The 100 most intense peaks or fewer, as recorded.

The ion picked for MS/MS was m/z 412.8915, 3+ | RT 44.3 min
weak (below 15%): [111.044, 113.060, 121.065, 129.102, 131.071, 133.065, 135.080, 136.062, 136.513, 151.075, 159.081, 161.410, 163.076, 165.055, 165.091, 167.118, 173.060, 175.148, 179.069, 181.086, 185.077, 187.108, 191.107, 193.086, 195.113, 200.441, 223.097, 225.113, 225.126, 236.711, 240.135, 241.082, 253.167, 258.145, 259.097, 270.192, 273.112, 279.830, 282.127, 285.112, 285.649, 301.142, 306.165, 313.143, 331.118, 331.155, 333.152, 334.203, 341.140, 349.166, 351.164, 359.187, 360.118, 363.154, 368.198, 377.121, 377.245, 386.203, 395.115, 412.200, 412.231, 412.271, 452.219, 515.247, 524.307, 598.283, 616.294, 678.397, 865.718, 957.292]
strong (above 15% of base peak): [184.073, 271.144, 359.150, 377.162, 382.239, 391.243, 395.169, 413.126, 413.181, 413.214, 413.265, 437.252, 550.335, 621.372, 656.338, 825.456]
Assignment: KEQETALRVY (very strong, 99%)
PTMs: none | Chemical formula: C54H89N15O18 | Error: +1.3 ppm | Share of listed intensity explained: 19% | Cleavages seen: 6 of 9 | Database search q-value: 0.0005 | Organism: Homo sapiens | Neutral mass: 1235.653 Da | Residues whose order the peaks leave open: K1-E2, R8-Y10
Peak assignments:
550.335	y4
621.372	y5
437.252	y3
598.283	b5-18
616.294	b5
386.203	b3
515.247	b4
368.198	b3-18
240.135	b2-18
258.145	b2
121.065	b2-17^2

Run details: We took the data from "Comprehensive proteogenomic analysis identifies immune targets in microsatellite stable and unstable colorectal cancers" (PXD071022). The sample is from Homo sapiens. Sample details: material: primary tumor tissue (rectum); clinical group: rectum adenocarcinoma; extract: HLA class I peptides (W6/32 immunoprecipitation). Digestion protocol: none (no protease). Measurements were performed with Orbitrap Ascend as the instrument.